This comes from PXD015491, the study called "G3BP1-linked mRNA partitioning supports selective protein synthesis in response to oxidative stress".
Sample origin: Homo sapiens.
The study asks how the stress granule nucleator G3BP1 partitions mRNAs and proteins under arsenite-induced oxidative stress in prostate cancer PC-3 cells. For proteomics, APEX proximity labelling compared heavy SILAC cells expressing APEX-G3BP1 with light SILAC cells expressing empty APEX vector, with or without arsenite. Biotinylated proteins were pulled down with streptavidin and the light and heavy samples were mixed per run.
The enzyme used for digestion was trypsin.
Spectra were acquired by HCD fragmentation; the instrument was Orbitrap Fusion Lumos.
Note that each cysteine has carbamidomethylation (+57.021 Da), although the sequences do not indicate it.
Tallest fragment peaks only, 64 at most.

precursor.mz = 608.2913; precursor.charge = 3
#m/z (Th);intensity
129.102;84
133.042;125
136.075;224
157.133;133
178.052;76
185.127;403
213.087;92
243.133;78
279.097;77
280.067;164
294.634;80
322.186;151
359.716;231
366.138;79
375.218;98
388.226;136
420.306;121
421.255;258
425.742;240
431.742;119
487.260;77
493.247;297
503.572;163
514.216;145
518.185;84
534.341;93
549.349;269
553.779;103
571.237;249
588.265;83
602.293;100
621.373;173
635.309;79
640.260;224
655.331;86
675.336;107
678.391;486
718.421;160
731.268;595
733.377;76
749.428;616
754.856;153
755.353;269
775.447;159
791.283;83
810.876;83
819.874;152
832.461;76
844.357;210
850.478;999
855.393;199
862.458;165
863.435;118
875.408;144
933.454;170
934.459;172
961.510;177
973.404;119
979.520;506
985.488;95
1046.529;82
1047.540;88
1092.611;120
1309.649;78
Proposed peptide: IAECSSQLAEEEEKAK as its M+1 isotope
Match confidence: tentative, 50%
Could also be: another sequence or form - tentative, 50%
Observed mass: 1821.852 Da (M+1 peak)
Fragment assignments: y1-H2O at 129.10, imm(C(cam)) at 133.04, a2 at 157.13, b2 at 185.13, y13³⁺ at 503.57, y6 at 733.38, y13²⁺ at 754.86, y13²⁺ isotope at 755.35, y8 at 933.45, y8 isotope at 934.46, y9 at 1046.53, y9 isotope at 1047.54